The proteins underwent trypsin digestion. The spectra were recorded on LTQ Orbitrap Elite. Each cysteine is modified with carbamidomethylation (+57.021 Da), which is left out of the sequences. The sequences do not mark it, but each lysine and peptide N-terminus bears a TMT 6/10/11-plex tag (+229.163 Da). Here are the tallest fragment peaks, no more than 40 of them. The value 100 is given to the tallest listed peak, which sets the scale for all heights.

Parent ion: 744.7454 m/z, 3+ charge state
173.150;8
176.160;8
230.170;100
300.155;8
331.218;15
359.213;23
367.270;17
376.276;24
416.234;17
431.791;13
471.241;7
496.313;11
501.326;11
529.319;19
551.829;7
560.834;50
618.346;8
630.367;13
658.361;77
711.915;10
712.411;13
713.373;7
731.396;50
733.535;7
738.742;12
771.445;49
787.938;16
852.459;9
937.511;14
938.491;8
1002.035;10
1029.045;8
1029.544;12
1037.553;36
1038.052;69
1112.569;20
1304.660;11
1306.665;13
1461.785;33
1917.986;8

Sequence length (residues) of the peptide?
13 amino acid residues.

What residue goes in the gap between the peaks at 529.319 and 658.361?
They sit 129.042 apart, and that matches glutamate (E) (residue mass 129.043).

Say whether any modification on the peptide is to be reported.
Modifications to report: none.

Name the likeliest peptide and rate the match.
- EGLELPEDEEEKK 0.99

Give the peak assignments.
ion	m/z
y1	376.276
y2	733.535
y2^2	367.270
y3^2	431.791
y4^2	496.313
y5^2	560.834
y6^2	618.346
y8	1461.785
y8^2	731.396
y9^2	787.938
y10^2	852.459
y12^2	937.511
b1	359.213
b2	416.234
b3	529.319
b4	658.361
b5	771.445
b8	1112.569
y5-H2O^2	551.829
a1	331.218
a3	501.326
a4	630.367
prec-H2O^3	738.742
int GLE	300.155
intact tag	230.170

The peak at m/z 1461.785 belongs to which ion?
What appears at m/z 1461.785 is y8, namely the last 8 residues (PEDEEEKK), charge 1+.

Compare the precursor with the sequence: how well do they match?
Taking 744.7453 as the calculated m/z, the error equals +0.1 ppm.

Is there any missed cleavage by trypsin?
1, namely after K12.